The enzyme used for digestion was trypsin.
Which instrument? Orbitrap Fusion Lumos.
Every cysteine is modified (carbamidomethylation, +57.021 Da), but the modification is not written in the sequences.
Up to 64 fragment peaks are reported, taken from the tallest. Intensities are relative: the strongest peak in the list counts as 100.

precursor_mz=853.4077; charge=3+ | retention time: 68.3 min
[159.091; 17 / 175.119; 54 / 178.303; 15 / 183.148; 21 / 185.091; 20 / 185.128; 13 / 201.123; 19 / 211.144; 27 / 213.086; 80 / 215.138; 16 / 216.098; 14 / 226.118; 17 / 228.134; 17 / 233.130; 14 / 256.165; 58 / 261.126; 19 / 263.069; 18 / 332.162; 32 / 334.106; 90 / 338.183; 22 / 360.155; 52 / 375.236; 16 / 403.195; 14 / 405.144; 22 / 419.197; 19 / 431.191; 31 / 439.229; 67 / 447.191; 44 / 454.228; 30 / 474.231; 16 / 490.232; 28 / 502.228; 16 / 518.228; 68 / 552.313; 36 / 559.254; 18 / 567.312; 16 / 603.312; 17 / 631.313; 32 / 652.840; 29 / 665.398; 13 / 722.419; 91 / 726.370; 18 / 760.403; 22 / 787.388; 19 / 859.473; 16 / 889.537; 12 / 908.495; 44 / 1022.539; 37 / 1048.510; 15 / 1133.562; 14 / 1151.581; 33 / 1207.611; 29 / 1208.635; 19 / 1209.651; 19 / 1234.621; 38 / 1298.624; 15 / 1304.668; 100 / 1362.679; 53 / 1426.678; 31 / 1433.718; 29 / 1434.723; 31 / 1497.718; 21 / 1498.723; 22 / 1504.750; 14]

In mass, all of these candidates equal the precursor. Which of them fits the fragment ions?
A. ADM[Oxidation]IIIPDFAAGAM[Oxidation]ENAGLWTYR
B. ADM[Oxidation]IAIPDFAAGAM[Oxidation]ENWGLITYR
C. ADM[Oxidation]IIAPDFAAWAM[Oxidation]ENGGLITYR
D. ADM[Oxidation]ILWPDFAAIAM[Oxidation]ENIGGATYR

B fits best.

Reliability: confident
Peak assignments: 175.119 (y1), 338.183 (y2), 439.229 (y3), 552.313 (y4), 665.398 (y5), 722.419 (y6), 908.495 (y7), 1022.539 (y8), 1151.581 (y9), 1298.624 (y10), 1426.678 (y12), 1497.718 (y13), 334.106 (b3), 447.191 (b4), 518.228 (b5), 631.313 (b6), 1133.562 (y9-H2O), 1234.621 (y10-CH4SO), 1362.679 (y12-CH4SO), 1433.718 (y13-CH4SO), 1504.750 (y14-CH4SO), 454.228 (b5-CH4SO), 567.312 (b6-CH4SO), 419.197 (a4), 490.232 (a5), 603.312 (a6), 332.162 (int(M[Oxidation]IA)), 360.155 (int(PDF)), 405.144 (int(GAM[Oxidation]E)), 431.191 (int(PDFA)), 502.228 (int(PDFAA)), 559.254 (int(PDFAAG)), 159.091 (immonium W), 1434.723 (y13-CH4SO 13C), 1498.723 (y13 13C)